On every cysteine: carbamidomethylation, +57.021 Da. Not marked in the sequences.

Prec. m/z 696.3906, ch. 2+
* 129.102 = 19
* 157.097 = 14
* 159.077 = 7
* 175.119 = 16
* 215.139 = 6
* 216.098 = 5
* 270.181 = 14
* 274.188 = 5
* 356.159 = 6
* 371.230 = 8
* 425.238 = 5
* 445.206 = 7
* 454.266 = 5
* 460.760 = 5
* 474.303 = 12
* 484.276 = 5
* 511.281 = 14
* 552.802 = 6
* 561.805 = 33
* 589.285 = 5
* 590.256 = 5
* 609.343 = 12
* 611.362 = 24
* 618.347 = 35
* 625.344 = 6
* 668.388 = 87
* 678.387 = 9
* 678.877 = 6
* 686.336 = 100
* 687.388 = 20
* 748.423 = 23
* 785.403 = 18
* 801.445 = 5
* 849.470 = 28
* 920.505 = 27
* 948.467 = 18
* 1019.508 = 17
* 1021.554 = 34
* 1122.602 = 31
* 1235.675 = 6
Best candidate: GVLTTATHHTVVR (prob. 99%)
Mods: none; Theoretical neutral mass: 1390.7681 Da; Intensity explained: 55%; Cleavages seen: 10 of 12; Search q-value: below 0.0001; Measured neutral mass: 1390.767 Da
Fragment assignments:
mz,ion
175.119,y1
274.188,y2
474.303,y4
611.362,y5
748.423,y6
849.470,y7
425.238,y7++
920.505,y8
460.760,y8++
1021.554,y9
511.281,y9++
1122.602,y10
561.805,y10++
1235.675,y11
618.347,y11++
157.097,b2
270.181,b3
371.230,b4
552.802,y10-H2O++
454.266,b5-H2O
129.102,a2
687.388,parent-H2O++
215.139,internal LT

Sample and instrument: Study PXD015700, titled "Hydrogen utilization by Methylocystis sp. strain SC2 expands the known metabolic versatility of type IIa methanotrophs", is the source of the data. The sample is from Methylocystis hydrogenophila. Sample details: strain: SC2; material: cells. Proteolytic enzyme: trypsin. Mass spectrometer used: Q Exactive.